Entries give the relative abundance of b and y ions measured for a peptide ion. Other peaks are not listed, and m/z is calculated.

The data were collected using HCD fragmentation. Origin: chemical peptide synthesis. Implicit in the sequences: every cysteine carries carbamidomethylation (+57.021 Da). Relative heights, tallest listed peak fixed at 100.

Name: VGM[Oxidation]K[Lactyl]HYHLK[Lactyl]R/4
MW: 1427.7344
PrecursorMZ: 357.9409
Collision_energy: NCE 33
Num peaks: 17
157.097 1 b(2)
175.119 49 y(1)
244.663 5 y(3) 2+
309.172 4 y(6) 3+
313.193 42 y(4) 2+
321.157 10 b(5) 2+
375.235 51 y(2)
375.877 8 y(7) 3+
394.724 21 y(5) 2+
463.254 58 y(6) 2+
488.319 100 y(3)
504.249 2 b(4)
563.312 31 y(7) 2+
625.378 84 y(4)
641.308 5 b(5)
788.441 79 y(5)
925.500 10 y(6)

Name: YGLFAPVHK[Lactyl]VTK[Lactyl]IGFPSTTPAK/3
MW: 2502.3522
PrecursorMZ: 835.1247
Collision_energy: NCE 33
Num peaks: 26
147.113 26 y(1)
218.150 6 y(2)
221.092 31 b(2)
315.203 82 y(3)
334.176 18 b(3)
351.195 9 y(7) 2+
416.250 15 y(4)
481.245 7 b(4)
543.293 6 b(9) 2+
552.282 9 b(5)
701.383 100 y(7)
848.451 19 y(8)
878.486 7 y(15) 2+
885.462 7 b(8)
905.473 80 y(9)
976.546 12 y(17) 2+
1012.065 7 y(18) 2+
1018.557 32 y(10)
1085.578 20 b(9)
1085.599 20 y(19) 2+
1184.646 19 b(10)
1218.673 11 y(11)
1285.694 11 b(11)
1319.721 22 y(12)
1418.789 16 y(13)
1485.810 8 b(12)

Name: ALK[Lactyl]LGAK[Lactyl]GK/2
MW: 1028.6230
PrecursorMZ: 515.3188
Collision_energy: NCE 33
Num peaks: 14
147.113 11 y(1)
185.128 17 b(2)
204.134 12 y(2)
385.245 57 b(3)
404.250 20 y(3)
423.258 18 y(7) 2+
442.266 11 b(8) 2+
475.287 10 y(4)
479.800 4 y(8) 2+
498.329 2 b(4)
532.309 97 y(5)
645.393 100 y(6)
845.509 57 y(7)
958.593 1 y(8)

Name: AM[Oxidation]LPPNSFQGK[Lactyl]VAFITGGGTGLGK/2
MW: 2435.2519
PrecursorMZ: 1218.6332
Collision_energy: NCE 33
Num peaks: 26
147.113 7 y(1)
204.134 16 y(2)
219.080 32 b(2)
317.218 7 y(3)
332.164 7 b(3)
374.240 17 y(4)
429.217 6 b(4)
475.287 13 y(5)
526.269 4 b(5)
532.309 6 y(6)
589.330 11 y(7)
589.332 11 y(13) 2+
646.352 33 y(8)
747.400 48 y(9)
860.484 21 y(10)
874.413 4 b(8)
1004.529 7 y(20) 2+
1007.552 17 y(11)
1053.055 100 y(21) 2+
1078.589 28 y(12)
1177.658 16 y(13)
1358.677 12 b(12)
1377.774 5 y(14)
1434.795 15 y(15)
1562.854 7 y(16)
1709.922 5 y(17)

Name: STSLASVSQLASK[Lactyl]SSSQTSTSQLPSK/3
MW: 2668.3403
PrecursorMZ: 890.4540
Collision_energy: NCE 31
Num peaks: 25
147.113 36 y(1)
189.087 15 b(2)
234.145 16 y(2)
276.119 7 b(3)
331.198 100 y(3)
389.203 9 b(4)
444.282 45 y(4)
460.240 15 b(5)
572.340 5 y(5)
659.372 18 y(6)
760.420 17 y(7)
769.389 14 y(14) 2+
847.452 34 y(8)
948.500 23 y(9)
968.995 5 y(18) 2+
974.515 4 b(10)
1045.552 2 b(11)
1076.558 6 y(10)
1132.584 4 b(12)
1163.590 19 y(11)
1218.609 13 b(24) 2+
1250.622 4 y(12)
1337.654 28 y(13)
1537.770 12 y(14)
1624.802 3 y(15)

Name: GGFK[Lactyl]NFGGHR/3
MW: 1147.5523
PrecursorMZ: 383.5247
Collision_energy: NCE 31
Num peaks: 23
115.050 15 b(2)
156.593 10 y(2) 2+
175.119 56 y(1)
185.103 5 y(3) 2+
213.614 5 y(4) 2+
231.621 1 b(4) 2+
262.119 5 b(3)
287.148 9 y(5) 2+
288.642 1 b(5) 2+
312.178 100 y(2)
344.170 4 y(6) 2+
369.199 19 y(3)
426.221 57 y(4)
444.228 28 y(7) 2+
462.235 9 b(4)
517.762 9 y(8) 2+
546.273 1 y(9) 2+
573.289 16 y(5)
576.278 4 b(5)
687.332 19 y(6)
723.346 1 b(6)
780.367 1 b(7)
887.448 1 y(7)

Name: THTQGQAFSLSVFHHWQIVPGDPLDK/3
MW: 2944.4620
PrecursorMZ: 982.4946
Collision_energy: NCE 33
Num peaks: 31
147.113 10 y(1)
239.114 84 b(2)
262.140 34 y(2)
340.162 18 b(3)
375.224 8 y(3)
468.220 6 b(4)
472.277 100 y(4)
525.242 3 b(5)
587.304 5 y(5)
644.325 4 y(6)
653.300 9 b(6)
702.867 4 y(12) 2+
724.337 5 b(7)
741.378 69 y(7)
839.908 3 b(15) 2+
840.446 16 y(8)
871.406 3 b(8)
932.948 5 b(16) 2+
996.977 10 b(17) 2+
1053.519 12 b(18) 2+
1071.522 3 b(10)
1081.589 4 y(10)
1103.053 8 b(19) 2+
1237.604 4 b(22) 2+
1239.632 6 y(22) 2+
1267.668 8 y(11)
1303.661 4 y(23) 2+
1354.185 5 y(24) 2+
1404.691 10 b(13)
1541.750 4 b(14)
1541.786 4 y(13)

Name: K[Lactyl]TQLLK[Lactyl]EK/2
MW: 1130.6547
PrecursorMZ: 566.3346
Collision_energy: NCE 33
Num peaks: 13
147.113 18 y(1)
272.160 2 b(4) 2+
276.155 5 y(2)
302.171 15 b(2)
430.230 8 b(3)
476.271 17 y(3)
543.314 100 b(4)
589.356 20 y(4)
656.398 2 b(5)
702.440 21 y(5)
830.498 24 y(6)
856.514 12 b(6)
931.546 26 y(7)

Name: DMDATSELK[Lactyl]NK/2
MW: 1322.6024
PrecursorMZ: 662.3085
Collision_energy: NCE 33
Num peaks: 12
147.113 86 y(1)
247.075 67 b(2)
261.156 51 y(2)
362.102 98 b(3)
433.139 12 b(4)
461.272 67 y(3)
574.356 40 y(4)
703.398 25 y(5)
790.430 100 y(6)
891.478 89 y(7)
962.515 48 y(8)
1077.542 87 y(9)

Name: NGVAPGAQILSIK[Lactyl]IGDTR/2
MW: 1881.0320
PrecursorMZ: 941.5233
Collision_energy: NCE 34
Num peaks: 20
172.072 51 b(2)
175.119 44 y(1)
271.140 95 b(3)
276.167 89 y(2)
342.177 15 b(4)
448.215 19 y(4)
561.299 14 y(5)
567.289 5 b(7)
761.415 35 y(6)
770.938 17 y(14) 2+
808.431 7 b(9)
874.499 13 y(7)
961.531 64 y(8)
1074.615 77 y(9)
1187.699 38 y(10)
1315.758 23 y(11)
1386.795 9 y(12)
1443.817 21 y(13)
1540.869 100 y(14)
1611.906 20 y(15)

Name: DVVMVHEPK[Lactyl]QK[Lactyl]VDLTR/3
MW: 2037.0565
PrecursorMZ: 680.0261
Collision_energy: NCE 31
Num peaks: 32
175.119 21 y(1)
215.103 100 b(2)
276.167 9 y(2)
314.171 22 b(3)
389.251 28 y(3)
402.235 5 y(6) 2+
445.212 9 b(4)
454.221 1 b(8) 2+
466.264 2 y(7) 2+
504.278 47 y(4)
544.280 2 b(5)
554.279 3 b(9) 2+
603.346 46 y(5)
614.848 10 y(9) 2+
618.308 1 b(10) 2+
681.339 5 b(6)
718.366 3 b(11) 2+
747.899 38 y(11) 2+
797.433 8 y(12) 2+
803.462 31 y(6)
810.381 12 b(7)
862.954 26 y(13) 2+
907.434 1 b(8)
912.488 49 y(14) 2+
931.521 24 y(7)
1107.550 5 b(9)
1131.637 2 y(8)
1228.690 72 y(9)
1235.609 5 b(10)
1357.732 20 y(10)
1435.725 3 b(11)
1494.791 5 y(11)

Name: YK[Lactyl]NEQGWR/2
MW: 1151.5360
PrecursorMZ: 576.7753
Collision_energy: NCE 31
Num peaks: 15
175.119 20 y(1)
361.198 4 y(2)
364.187 22 b(2)
395.186 1 y(6) 2+
418.220 15 y(3)
478.230 6 b(3)
489.719 1 b(7) 2+
495.244 6 y(7) 2+
546.278 17 y(4)
607.272 1 b(4)
675.321 16 y(5)
789.364 100 y(6)
792.352 1 b(6)
978.432 1 b(7)
989.480 19 y(7)